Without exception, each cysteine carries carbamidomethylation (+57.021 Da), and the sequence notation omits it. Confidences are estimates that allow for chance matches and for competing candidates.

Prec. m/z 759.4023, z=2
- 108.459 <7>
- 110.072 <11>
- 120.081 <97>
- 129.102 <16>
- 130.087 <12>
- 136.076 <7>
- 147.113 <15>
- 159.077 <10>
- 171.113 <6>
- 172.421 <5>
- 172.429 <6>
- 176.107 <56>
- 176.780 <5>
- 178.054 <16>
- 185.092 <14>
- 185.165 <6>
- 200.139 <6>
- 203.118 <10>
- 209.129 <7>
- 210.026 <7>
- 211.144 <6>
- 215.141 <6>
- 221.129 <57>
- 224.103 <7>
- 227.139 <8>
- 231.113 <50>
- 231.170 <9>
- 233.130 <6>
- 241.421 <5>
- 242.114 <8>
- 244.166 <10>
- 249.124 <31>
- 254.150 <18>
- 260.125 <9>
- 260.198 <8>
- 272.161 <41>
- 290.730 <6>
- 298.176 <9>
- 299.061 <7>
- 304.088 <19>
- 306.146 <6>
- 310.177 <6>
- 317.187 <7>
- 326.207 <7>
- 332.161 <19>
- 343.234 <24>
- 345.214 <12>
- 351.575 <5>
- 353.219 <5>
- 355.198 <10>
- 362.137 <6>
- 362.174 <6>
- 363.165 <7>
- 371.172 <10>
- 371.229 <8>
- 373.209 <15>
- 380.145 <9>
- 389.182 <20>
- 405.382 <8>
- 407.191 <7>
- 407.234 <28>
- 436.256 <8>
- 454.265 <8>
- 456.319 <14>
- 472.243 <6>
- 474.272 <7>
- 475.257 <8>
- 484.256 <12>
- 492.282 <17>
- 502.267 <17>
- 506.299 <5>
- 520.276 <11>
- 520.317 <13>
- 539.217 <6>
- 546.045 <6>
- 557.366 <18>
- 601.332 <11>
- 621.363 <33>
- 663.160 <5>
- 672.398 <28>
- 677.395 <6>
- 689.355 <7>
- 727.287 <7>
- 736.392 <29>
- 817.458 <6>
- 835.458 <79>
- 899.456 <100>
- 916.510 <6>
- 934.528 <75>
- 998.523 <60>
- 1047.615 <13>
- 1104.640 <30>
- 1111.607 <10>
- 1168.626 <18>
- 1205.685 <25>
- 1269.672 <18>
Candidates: {"FTTGLVYDTLM[+15.9949]LK": "high"}
Error: +3.5 ppm
Explained intensity: 70%
Bond coverage: 11 of 12
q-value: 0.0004
Protein match: Histone deacetylase 4 (HDAC4, P56524)
Protein positions: 652-664
Taxon: Homo sapiens
Peaks accounted for:
899.46  y7
120.08  imm. F
835.46  y7-CH4SO
934.53  y8-CH4SO
998.52  y8
221.13  a2
231.11  b2-H2O
272.16  internal TGL
621.36  y5
249.12  b2
736.39  y6
407.23  y3
1205.69  y11-CH4SO
343.23  y3-CH4SO
389.18  b4-H2O
332.16  b3-H2O
254.15  internal TGL-H2O
1168.63  y10
557.37  y5-CH4SO
1269.67  y11
502.27  b5-H2O
492.28  a5
129.10  y1-H2O
373.21  internal TTGL
147.11  y1
456.32  y4-CH4SO
520.32  y4
1047.62  y9-CH4SO
130.09  y1-NH3
601.33  b6-H2O
520.28  b5
1111.61  y9
159.08  internal TG
260.13  internal TTG
380.15  internal YDT
260.20  y2
242.11  internal TTG-H2O
371.23  internal TGLV
475.26  internal TLM[+15.9949]L
407.19  b4
136.08  imm. Y
215.14  internal TL
362.14  internal YDT-H2O
362.17  internal TLM[+15.9949]
171.11  internal GL

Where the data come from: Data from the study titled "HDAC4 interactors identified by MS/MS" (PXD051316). Species: Homo sapiens. Conditions of this sample: strain: SK-LMS-1; material: cell lysate; genotype: HDAC4-GFP expression; treatment: HDAC4-GFP pull-down (GFP-Trap beads); extract: immunoprecipitate, in-gel trypsin digest; method: nano LC-MS/MS, Top20 data-dependent acquisition. Proteolysis was carried out with trypsin. The fragments were produced by HCD.